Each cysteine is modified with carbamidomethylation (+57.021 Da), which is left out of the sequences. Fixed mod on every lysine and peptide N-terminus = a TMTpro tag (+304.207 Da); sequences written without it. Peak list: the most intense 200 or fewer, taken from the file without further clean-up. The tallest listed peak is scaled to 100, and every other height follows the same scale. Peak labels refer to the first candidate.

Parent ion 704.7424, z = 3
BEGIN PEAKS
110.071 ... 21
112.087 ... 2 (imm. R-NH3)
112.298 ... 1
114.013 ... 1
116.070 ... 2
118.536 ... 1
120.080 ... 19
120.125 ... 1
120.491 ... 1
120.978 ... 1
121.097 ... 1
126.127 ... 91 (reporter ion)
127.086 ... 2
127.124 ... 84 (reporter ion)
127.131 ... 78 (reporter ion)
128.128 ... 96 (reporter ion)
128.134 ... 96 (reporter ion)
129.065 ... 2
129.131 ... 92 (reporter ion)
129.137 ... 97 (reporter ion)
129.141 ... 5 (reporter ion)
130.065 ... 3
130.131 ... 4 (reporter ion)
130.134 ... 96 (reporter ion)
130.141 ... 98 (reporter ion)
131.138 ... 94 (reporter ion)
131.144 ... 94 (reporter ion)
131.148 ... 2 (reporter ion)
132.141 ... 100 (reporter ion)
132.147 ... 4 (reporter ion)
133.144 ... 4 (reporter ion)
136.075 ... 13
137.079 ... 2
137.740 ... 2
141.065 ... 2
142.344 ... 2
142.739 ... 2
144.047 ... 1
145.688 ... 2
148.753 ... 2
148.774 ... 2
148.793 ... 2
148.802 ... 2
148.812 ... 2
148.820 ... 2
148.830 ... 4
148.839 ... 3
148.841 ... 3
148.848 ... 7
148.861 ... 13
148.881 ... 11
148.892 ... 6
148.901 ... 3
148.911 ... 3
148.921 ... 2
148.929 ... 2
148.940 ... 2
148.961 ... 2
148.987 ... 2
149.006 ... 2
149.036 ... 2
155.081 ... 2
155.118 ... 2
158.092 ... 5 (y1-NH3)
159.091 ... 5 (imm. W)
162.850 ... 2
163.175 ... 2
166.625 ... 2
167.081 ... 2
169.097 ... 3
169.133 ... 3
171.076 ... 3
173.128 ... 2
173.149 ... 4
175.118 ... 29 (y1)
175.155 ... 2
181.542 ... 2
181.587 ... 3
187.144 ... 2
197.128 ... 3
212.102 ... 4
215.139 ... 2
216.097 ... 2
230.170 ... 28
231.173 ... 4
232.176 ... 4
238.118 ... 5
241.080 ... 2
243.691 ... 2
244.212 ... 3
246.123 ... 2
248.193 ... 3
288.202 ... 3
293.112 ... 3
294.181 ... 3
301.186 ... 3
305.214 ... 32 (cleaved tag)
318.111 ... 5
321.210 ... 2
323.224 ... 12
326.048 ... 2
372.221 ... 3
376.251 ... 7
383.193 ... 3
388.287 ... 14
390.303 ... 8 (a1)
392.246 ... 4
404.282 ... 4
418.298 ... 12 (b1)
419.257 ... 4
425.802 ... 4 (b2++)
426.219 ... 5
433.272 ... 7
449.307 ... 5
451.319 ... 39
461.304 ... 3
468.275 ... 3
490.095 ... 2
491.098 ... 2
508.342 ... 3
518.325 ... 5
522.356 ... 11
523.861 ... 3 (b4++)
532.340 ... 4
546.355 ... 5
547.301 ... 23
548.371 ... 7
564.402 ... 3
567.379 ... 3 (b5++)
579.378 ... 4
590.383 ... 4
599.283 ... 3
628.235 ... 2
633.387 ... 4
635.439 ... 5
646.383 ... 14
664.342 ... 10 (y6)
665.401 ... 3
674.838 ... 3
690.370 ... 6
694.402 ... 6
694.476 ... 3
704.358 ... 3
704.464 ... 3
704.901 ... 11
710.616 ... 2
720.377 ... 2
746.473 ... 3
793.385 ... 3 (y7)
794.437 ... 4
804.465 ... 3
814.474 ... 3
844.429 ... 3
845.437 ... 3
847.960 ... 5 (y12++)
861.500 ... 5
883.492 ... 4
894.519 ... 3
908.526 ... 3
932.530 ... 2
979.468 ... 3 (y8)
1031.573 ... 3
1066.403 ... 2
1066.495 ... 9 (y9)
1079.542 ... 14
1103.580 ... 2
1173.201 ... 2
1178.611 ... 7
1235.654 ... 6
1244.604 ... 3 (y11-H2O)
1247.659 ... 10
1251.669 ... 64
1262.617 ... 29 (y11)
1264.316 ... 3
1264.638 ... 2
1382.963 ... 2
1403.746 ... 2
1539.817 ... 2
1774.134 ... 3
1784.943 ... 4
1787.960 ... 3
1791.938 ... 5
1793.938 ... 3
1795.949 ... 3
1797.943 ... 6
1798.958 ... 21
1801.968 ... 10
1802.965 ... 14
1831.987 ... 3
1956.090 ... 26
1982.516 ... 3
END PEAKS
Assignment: IKPVSWETGISMR
Assignment confidence: 99%
Calculated mass: 2111.2058 Da
Precursor error: -0.2 ppm
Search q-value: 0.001
Neutral mass: 2111.205 Da
Stretches of unproven order: P3-V4, T8-M12

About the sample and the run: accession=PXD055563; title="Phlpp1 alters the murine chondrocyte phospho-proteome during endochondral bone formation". Species sampled: Mus musculus. Sample conditions: material: chondrocytes; extract: total protein (unenriched); fraction: 09. Enzyme used for proteolysis: trypsin. Instrument used: Orbitrap Fusion Lumos.